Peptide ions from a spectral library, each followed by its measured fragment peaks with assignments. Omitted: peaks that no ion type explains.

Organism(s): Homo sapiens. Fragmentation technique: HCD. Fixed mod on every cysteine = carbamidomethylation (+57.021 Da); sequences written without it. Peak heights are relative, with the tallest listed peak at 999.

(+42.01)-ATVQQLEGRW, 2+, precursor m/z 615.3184
* 101.0711[72] (Q immonium)
* 173.1288[331] (TV-CO internal)
* 197.0915[419] (b2-H2O)
* 201.1232[163] (TV internal)
* 215.1024[608] (b2)
* 228.1340[181] (VQ internal)
* 257.1246[301] (QQ internal)
* 286.1767[150] (a3)
* 296.1595[681] (b3-H2O)
* 314.1694[451] (b3)
* 418.2185[604] (y3)
* 449.7301[344] (y7-H2O^2+)
* 499.7588[79] (y8-NH3^2+)
* 547.2612[544] (y4)
* 660.3428[500] (y5)
* 770.3867[78] (y6-H2O)
* 771.3781[84] (y6-NH3)
* 788.4051[744] (y6)
* 898.4506[150] (y7-H2O)
* 916.4612[999] (y7)
* 1015.5195[79] (y8)
* 1025.5332[90] (b9)
Chance of being right: 0.99

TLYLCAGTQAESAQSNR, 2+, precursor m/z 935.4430
* 187.1440[210] (a2)
* 215.1395[406] (b2)
* 249.1590[49] (LY-CO internal)
* 277.1531[74] (LY internal)
* 360.1914[58] (b3-H2O)
* 376.1940[86] (y3)
* 378.2030[460] (b3)
* 486.2384[53] (y4-H2O)
* 504.2518[74] (y4)
* 575.2916[81] (y5)
* 662.3194[374] (y6)
* 791.3638[305] (y7)
* 862.3989[529] (y8)
* 990.4665[252] (y9)
* 1091.5112[105] (y10)
* 1148.5336[999] (y11)
* 1219.5651[726] (y12)
* 1379.5867[737] (y13)
* 1492.6636[262] (y14)
Chance of being right: 0.99

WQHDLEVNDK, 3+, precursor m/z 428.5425
* 110.0727[267] (H immonium)
* 129.1036[745] (y1-H2O)
* 130.0877[318] (y1-NH3)
* 147.1142[599] (y1)
* 159.0931[886] (W immonium)
* 253.0953[210] (HD internal)
* 262.1418[581] (y2)
* 275.6087[435] (b4-NH3^2+)
* 359.1583[287] (y3-NH3)
* 376.1859[804] (y3)
* 475.2557[999] (y4)
* 485.2397[240] (y8^2+)
* 540.2645[567] (y9-H2O^2+)
* 540.7601[786] (y9-NH3^2+)
* 550.2086[769] (b4-NH3)
* 567.2354[161] (b4)
* 586.2839[337] (y5-H2O)
* 604.2989[879] (y5)
* 663.2922[311] (b5-NH3)
* 717.3844[281] (y6)
* 792.3328[224] (b6-NH3)
* 809.3666[158] (b6)
* 832.4128[433] (y7)
Chance of being right: 0.99

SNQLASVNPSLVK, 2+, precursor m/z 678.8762
* 101.0712[593] (Q immonium)
* 129.1022[195] (y1-H2O)
* 130.0862[63] (y1-NH3)
* 147.1126[132] (y1)
* 185.0554[78] (b2-NH3)
* 202.0819[332] (b2)
* 214.1186[57] (VN internal)
* 214.1540[96] (QL-CO internal)
* 242.1495[86] (QL internal)
* 243.1087[81] (NQ internal)
* 246.1808[89] (y2)
* 298.1757[65] (PSL internal)
* 313.1136[226] (b3-NH3)
* 330.1400[590] (b3)
* 397.2463[60] (PSLV internal)
* 398.2025[119] (SVNP internal)
* 426.1971[59] (b4-NH3)
* 443.2250[150] (b4)
* 543.3495[442] (y5)
* 569.3350[136] (y11-H2O^2+)
* 657.3919[281] (y6)
* 756.4598[178] (y7)
* 843.4918[558] (y8)
* 914.5278[999] (y9)
* 1027.6130[355] (y10)
Chance of being right: 0.99